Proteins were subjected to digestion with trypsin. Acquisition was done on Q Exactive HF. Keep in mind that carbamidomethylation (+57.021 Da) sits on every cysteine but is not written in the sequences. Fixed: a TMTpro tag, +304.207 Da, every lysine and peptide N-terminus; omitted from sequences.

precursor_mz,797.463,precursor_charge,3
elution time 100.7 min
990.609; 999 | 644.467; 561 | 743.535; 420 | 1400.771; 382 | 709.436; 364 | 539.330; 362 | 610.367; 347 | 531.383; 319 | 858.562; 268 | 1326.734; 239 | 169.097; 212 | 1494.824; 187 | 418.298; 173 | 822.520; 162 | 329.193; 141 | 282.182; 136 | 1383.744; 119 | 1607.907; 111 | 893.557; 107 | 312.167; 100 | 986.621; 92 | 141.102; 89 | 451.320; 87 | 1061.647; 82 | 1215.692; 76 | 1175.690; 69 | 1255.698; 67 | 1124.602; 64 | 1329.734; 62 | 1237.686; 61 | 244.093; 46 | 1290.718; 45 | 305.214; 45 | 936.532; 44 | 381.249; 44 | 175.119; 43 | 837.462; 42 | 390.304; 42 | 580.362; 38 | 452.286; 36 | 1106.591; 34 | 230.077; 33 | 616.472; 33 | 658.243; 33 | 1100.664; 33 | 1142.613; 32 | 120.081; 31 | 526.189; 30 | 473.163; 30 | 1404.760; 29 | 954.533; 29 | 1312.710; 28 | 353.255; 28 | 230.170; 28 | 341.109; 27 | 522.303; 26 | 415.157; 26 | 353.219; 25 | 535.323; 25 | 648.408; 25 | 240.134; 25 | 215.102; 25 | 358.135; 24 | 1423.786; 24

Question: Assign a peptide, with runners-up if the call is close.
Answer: ILIVDQNDNAPAIVAPLPGR
Confidence: 99%
Close rivals: none found

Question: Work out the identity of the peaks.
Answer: 141.102 = internal AP-28, 169.097 = internal AP, 175.119 = y1, 215.102 = internal VD, 230.077 = internal ND, 240.134 = internal APA, 244.093 = internal DQ, 282.182 = internal PAI, 305.214 = whole tag, 312.167 = y3-17, 329.193 = y3, 353.219 = internal APAI, 358.135 = internal DQN, 381.249 = internal PAIV, 390.304 = a1, 415.157 = internal NDNA, 418.298 = b1, 452.286 = internal PAIVA, 473.163 = internal DQND, 522.303 = y5-17, 531.383 = b2, 539.330 = y5, 610.367 = y6, 616.472 = a3, 644.467 = b3, 709.436 = y7, 743.535 = b4, 822.520 = y8, 858.562 = b5, 893.557 = y9, 986.621 = b6, 990.609 = y10, 1061.647 = y11, 1100.664 = b7, 1175.690 = y12, 1215.692 = b8, 1290.718 = y13, 1312.710 = b9-17, 1329.734 = b9, 1383.744 = b10-17, 1400.771 = b10, 1404.760 = y14

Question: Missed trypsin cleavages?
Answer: None present.